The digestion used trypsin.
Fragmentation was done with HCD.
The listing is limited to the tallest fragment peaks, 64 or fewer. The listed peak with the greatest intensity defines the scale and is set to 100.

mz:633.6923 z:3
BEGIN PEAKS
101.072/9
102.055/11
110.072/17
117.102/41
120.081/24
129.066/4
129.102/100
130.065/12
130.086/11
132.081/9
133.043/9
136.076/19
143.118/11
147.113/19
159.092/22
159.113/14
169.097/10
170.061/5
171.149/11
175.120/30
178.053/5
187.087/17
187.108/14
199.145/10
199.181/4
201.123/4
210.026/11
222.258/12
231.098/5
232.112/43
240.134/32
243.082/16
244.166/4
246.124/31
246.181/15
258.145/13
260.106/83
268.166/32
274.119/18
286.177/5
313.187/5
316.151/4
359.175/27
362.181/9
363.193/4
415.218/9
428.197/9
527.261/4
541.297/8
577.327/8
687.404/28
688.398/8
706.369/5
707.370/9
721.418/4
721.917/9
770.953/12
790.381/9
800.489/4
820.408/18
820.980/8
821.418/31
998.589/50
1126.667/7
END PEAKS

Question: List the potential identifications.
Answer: VC[Carbamidomethyl]VVSVEKPTLPSKEVK
Probability: 99%

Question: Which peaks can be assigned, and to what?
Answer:
147.113: y1 +K
246.181: y2 +V
687.404: y6
800.489: y7 +L
998.589: y9 +PT
721.418: y13++
770.953: y14++ +V
260.106: b2 +VC[Carbamidomethyl]
359.175: b3 +V
129.102: y1-H2O
130.086: y1-NH3
527.261: b5-H2O
232.112: a2
268.166: internal VVS-H2O
286.177: internal VVS
313.187: internal PSK
316.151: internal SVE
415.218: internal VSVE
541.297: internal PSKEV
102.055: imm(E)
133.043: imm(C(cam))

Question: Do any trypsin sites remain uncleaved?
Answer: 1, namely after K14.

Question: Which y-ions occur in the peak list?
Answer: y1, y2, y6, y7, y9, y13 and y14.

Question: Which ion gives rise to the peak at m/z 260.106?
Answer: The identity of the m/z 260.106 peak is b2: the first 2 residues (VC), charge 1+.

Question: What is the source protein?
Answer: DNA-directed RNA polymerase, mitochondrial (POLRMT, O00411), residues 412 to 428.